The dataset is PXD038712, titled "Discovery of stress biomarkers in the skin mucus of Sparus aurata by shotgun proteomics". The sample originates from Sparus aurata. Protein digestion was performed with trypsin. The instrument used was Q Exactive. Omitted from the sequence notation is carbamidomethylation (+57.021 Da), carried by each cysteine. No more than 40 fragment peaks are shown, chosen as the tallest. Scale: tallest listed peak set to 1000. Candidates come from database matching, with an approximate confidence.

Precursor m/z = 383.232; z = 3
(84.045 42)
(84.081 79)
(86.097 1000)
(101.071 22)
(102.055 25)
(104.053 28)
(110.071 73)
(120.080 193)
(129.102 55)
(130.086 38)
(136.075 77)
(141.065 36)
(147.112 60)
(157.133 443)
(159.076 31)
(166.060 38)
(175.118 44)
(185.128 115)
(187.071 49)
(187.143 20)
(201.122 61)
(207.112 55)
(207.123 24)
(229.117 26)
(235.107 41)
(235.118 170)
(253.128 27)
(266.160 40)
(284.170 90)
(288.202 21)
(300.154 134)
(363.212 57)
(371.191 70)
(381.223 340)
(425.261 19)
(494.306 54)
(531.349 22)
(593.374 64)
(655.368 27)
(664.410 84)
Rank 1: AIADLAVIPHK
Estimated confidence: 98%
Formula: C53H90N14O14
Bond coverage: 8 of 10
From protein: Si:ch211-210b2.2 (LOC115569421, A0A671TIB5)
Protein positions: 700-710
Observed mass: 1146.674 Da
Order not fixed by the main ion series: A1-I2, A3-D4
Identified fragments: 86.097: imm L/I, 157.133: a2, 381.223: y3, 235.118: PH internal, 300.154: IAD internal, 185.128: b2, 284.170: y2, 664.410: y6, 84.081: imm K-NH3, 110.071: imm H, 371.191: b4, 593.374: y5, 201.122: DL-CO internal, 147.112: y1, 363.212: y3-H2O, 129.102: y1-H2O, 494.306: y4, 187.071: AD internal, 266.160: y2-H2O, 130.086: y1-NH3, 159.076: AD-CO internal, 229.117: DL internal, 207.123: PH-CO internal